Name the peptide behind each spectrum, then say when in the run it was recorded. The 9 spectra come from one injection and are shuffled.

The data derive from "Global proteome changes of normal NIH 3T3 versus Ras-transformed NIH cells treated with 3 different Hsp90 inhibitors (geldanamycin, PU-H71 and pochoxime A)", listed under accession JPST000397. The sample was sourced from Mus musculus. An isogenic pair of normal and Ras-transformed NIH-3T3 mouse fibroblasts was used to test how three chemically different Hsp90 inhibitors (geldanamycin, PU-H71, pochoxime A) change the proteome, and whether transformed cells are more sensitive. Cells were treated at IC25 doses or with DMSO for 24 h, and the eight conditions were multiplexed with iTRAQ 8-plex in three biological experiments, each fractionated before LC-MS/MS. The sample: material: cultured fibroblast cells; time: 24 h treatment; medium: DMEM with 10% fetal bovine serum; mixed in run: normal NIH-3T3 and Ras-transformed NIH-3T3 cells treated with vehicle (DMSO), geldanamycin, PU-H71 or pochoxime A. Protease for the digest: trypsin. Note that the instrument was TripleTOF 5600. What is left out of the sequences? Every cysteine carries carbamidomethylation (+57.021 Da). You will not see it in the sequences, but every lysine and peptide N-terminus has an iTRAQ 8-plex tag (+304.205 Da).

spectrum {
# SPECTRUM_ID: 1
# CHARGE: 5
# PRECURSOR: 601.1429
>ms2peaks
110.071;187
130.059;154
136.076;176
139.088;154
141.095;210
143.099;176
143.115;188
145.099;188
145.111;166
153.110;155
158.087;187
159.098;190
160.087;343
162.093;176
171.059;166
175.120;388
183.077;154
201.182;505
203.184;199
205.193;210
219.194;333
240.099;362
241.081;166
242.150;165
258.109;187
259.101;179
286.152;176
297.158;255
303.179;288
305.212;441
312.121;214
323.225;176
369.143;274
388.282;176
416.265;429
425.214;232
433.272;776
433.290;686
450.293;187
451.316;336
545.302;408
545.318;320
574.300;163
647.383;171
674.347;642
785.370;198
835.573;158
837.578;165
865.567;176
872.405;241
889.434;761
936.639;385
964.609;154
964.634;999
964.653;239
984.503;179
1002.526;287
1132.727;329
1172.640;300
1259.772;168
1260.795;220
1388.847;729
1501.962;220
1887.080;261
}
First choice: QKVPAQQLQEAGILSQEELQR, confident, 99%
Interpreted peaks: y1 at 175.120 | internal QE-H2O at 240.099 | internal QL at 242.150 | internal QE at 258.109 | y2-NH3 at 286.152 | internal PAQ at 297.158 | y2 at 303.179 | tag ion at 305.212 | y3 at 416.265 | internal PAQQ at 425.214 | b1 at 433.272 | b2++ at 433.290 | y4 at 545.302 | y5 at 674.347 | y6-NH3 at 785.370 | a2 at 837.578 | b2 at 865.567 | y7-NH3 at 872.405 | y7 at 889.434 | a3 at 936.639 | b3 at 964.634 | y8-H2O at 984.503 | y8 at 1002.526 | b5 at 1132.727 | y10 at 1172.640 | b6 at 1260.795 | b7 at 1388.847 | b12 at 1887.080
RT (min): 35.9

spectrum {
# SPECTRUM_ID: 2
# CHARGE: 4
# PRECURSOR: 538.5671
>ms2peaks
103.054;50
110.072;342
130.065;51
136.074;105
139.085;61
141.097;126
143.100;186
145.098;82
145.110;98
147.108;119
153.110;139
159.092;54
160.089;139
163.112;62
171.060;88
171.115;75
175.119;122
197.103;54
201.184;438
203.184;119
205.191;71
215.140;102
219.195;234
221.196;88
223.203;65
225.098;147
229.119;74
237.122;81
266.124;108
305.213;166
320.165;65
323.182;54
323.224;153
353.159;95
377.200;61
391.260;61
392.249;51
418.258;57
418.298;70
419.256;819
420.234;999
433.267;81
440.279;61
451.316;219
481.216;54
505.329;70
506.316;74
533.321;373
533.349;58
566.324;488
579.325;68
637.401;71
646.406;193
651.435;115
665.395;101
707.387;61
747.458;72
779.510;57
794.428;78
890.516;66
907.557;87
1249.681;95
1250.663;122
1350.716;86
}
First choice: NFVELISHQQLSK, confident, 99%
Interpreted peaks: Imm-H at 110.072 | tag ion at 305.213 | internal SHQ at 353.159 | a1 at 391.260 | b1 at 419.256 | y1 at 451.316 | internal SHQQ at 481.216 | b2 at 566.324 | a3 at 637.401 | y3 at 651.435 | b3 at 665.395 | b4 at 794.428 | y5-NH3 at 890.516 | y5 at 907.557
RT (min): 38.0

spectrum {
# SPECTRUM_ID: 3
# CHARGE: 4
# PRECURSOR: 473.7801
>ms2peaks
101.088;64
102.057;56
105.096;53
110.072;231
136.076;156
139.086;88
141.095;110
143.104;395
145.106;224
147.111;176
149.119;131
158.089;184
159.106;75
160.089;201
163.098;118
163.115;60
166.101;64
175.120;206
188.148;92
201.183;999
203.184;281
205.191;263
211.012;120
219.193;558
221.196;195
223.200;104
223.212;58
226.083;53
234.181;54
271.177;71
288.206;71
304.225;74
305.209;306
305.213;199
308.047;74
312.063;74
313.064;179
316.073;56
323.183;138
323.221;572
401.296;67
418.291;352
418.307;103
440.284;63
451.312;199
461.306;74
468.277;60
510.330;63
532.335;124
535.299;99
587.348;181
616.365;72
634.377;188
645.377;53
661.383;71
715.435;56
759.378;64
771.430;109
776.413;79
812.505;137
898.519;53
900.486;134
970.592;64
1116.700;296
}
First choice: INEDPKDALLR, confident, 99%
Interpreted peaks: y1-NH3 at 158.089 | y1 at 175.120 | y2-NH3 at 271.177 | y2 at 288.206 | tag ion at 305.213 | b1 at 418.291 | y6++ at 510.330 | b2 at 532.335 | y5 at 587.348 | y8++ at 616.365 | b3 at 661.383 | b4-NH3 at 759.378 | b4 at 776.413 | y7 at 1116.700
RT (min): 29.1

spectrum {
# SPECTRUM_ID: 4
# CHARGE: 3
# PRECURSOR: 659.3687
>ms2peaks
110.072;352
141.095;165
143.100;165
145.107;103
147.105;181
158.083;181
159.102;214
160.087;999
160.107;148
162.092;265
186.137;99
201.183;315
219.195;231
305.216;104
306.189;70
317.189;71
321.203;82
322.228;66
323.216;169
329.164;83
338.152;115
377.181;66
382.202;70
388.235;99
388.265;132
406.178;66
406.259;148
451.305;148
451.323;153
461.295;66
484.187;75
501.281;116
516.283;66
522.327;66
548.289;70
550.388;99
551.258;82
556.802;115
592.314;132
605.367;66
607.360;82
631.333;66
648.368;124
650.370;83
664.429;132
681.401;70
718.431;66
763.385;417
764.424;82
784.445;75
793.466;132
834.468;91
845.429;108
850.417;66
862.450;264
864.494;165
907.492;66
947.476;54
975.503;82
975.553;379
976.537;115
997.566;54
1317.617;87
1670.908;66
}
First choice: TQNDVLHAENVK, confident, 99%
Interpreted peaks: Imm-H at 110.072 | y4-H2O++ at 388.235 | b1 at 406.259 | y1 at 451.323 | y6++ at 501.281 | b7-NH3++ at 548.289 | y2 at 550.388 | b7++ at 556.802 | b8++ at 592.314 | y8++ at 607.360 | b3-NH3 at 631.333 | b3 at 648.368 | y3 at 664.429 | b4 at 763.385 | y4 at 793.466 | b5-NH3 at 845.429 | b5 at 862.450 | y5 at 864.494 | b6 at 975.553
RT (min): 19.3

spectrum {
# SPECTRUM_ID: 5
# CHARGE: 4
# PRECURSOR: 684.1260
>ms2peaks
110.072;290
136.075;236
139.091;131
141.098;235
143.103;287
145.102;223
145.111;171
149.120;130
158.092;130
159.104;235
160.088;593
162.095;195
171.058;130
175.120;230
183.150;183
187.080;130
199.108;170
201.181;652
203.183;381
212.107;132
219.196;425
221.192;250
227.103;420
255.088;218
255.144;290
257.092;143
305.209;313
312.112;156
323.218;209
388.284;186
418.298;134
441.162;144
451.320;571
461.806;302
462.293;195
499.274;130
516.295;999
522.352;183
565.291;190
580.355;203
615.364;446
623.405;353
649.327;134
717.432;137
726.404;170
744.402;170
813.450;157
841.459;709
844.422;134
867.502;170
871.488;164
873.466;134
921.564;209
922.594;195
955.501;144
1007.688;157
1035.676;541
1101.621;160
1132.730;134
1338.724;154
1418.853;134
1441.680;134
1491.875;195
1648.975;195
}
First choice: KANIPIMDTGENPEVPFPR, confident, 99%
Interpreted peaks: y1-NH3 at 158.092 | y1 at 175.120 | y2-NH3 at 255.144 | b3++ at 461.806 | y4-NH3 at 499.274 | y4 at 516.295 | y5 at 615.364 | b6++ at 623.405 | y6-H2O at 726.404 | y6 at 744.402 | y7 at 841.459 | b3 at 922.594 | y8 at 955.501 | a4 at 1007.688 | b4 at 1035.676 | b5 at 1132.730 | b8 at 1491.875
RT (min): 36.9

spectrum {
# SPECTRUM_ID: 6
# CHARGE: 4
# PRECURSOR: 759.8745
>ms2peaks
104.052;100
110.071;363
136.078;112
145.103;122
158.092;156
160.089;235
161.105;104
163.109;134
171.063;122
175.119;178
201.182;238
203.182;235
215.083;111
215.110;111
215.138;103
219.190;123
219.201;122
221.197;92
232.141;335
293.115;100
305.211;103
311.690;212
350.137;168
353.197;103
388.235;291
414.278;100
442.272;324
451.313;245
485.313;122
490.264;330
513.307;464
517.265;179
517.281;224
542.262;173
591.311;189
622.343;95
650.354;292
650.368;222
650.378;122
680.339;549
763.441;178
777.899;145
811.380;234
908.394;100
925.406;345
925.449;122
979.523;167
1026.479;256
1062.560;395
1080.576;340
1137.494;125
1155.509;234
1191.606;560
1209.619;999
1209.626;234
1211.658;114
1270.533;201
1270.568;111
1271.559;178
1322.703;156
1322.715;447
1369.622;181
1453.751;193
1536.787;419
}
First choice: HAHLTDTEIMTLVDETNMYEGVGR, confident, 99%
Interpreted peaks: Imm-M at 104.052 | Imm-H at 110.071 | Imm-Y at 136.078 | y1-NH3 at 158.092 | y1 at 175.119 | y2-NH3 at 215.110 | internal LT at 215.138 | y2 at 232.141 | internal YE at 293.115 | tag ion at 305.211 | internal YEG at 350.137 | y4 at 388.235 | a1 at 414.278 | b1 at 442.272 | a2 at 485.313 | b6++ at 490.264 | b2 at 513.307 | y5 at 517.281 | b3 at 650.368 | y6 at 680.339 | b4 at 763.441 | b11++ at 777.899 | y7 at 811.380 | y8-NH3 at 908.394 | y8 at 925.406 | b6 at 979.523 | y9 at 1026.479 | b7-H2O at 1062.560 | b7 at 1080.576 | y10-H2O at 1137.494 | y10 at 1155.509 | b8-H2O at 1191.606 | b8 at 1209.619 | y11 at 1270.533 | b9 at 1322.703 | y12 at 1369.622 | b10 at 1453.751 | b11-H2O at 1536.787
RT (min): 42.3

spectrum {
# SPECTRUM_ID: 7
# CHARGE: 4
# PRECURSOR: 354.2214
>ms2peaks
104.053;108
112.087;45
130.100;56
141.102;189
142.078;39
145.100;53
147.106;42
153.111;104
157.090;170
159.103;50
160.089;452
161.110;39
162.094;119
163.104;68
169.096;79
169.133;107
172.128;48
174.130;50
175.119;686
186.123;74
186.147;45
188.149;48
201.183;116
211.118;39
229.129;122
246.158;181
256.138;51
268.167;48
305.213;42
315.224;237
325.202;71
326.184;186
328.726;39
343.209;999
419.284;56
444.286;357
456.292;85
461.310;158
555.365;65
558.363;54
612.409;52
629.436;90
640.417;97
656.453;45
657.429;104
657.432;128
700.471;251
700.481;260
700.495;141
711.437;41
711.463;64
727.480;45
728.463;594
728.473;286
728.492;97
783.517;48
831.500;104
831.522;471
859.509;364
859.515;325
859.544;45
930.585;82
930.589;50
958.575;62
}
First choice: RPVAMVIPAR, confident, 99%
Interpreted peaks: Imm-M at 104.053 | Imm-R-NH3 at 112.087 | y1 at 175.119 | y2-NH3 at 229.129 | y2 at 246.158 | internal PVA at 268.167 | tag ion at 305.213 | y3-NH3 at 326.184 | y3 at 343.209 | y4 at 456.292 | b1 at 461.310 | y5 at 555.365 | b2 at 558.363 | a3 at 629.436 | b3-NH3 at 640.417 | b3 at 657.432 | a4 at 700.481 | b4-NH3 at 711.437 | b4 at 728.473 | a5 at 831.522 | b5 at 859.515 | a6 at 930.585 | b6 at 958.575
RT (min): 22.2

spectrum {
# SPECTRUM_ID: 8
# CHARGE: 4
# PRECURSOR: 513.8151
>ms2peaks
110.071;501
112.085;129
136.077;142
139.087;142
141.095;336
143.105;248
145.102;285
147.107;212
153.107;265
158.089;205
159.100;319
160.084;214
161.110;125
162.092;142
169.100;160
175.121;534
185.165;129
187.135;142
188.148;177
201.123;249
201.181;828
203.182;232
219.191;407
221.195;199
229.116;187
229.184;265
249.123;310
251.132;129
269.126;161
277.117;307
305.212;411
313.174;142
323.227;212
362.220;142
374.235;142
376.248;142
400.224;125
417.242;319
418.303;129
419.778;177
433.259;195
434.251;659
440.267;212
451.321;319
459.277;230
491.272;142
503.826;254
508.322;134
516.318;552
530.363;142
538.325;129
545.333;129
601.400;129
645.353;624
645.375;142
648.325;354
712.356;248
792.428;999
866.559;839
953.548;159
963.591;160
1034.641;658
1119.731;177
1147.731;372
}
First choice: EKPALIFEVLER, confident, 99%
Interpreted peaks: Imm-R-NH3 at 112.085 | y1 at 175.121 | tag ion at 305.212 | y3-NH3 at 400.224 | y3 at 417.242 | b1 at 434.251 | y4 at 516.318 | internal KPA at 601.400 | y5 at 645.353 | y6 at 792.428 | b2 at 866.559 | b3 at 963.591 | b4 at 1034.641 | a5 at 1119.731 | b5 at 1147.731
RT (min): 44.2

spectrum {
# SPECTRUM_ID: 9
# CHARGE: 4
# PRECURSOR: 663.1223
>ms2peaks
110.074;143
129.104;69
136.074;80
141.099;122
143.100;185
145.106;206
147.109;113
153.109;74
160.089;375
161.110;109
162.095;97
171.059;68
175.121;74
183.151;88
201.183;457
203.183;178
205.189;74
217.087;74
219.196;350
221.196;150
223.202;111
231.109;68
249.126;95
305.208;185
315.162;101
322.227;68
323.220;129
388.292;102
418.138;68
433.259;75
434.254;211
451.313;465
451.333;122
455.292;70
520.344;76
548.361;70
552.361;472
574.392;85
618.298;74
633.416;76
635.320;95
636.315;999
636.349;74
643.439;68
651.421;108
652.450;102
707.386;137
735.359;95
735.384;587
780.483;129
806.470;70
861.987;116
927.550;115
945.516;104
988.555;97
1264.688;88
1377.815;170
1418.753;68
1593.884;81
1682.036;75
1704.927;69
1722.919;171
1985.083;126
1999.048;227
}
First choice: ESDVPLKSEEFEVTK, confident, 99%
Interpreted peaks: b1 at 434.254 | y1 at 451.313 | y2 at 552.361 | b3-H2O at 618.298 | y3-H2O at 633.416 | b3 at 636.315 | internal PLK at 643.439 | y3 at 651.421 | a4 at 707.386 | b4 at 735.384 | y4 at 780.483 | b10++ at 861.987 | y5 at 927.550 | b6 at 945.516 | internal PLKSEE at 988.555 | b7 at 1377.815 | b9 at 1593.884 | b10-H2O at 1704.927 | b10 at 1722.919 | b12 at 1999.048
RT (min): 30.7